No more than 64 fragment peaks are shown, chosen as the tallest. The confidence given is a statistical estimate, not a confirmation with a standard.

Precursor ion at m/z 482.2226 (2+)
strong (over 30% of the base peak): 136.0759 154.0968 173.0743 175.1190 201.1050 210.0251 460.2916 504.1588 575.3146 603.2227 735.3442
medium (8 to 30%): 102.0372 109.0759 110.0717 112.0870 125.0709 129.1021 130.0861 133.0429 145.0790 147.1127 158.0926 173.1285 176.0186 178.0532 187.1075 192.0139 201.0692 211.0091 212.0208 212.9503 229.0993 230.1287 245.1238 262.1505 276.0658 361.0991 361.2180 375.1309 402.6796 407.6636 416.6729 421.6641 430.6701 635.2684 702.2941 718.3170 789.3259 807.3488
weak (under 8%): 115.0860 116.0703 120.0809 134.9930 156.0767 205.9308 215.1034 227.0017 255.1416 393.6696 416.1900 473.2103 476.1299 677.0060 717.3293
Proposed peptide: no confident match
Observed mass: 962.431 Da

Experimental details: The study's record names Mus musculus and Rattus norvegicus. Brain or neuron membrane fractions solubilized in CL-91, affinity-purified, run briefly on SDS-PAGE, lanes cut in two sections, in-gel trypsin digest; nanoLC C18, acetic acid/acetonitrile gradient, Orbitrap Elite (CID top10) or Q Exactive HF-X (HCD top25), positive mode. The sample: genotype: T178B knockdown (shRNA); treatment: affinity purification with anti-PTPRS; method: Q Exactive HF-X, HCD top25. Proteolysis was carried out with trypsin.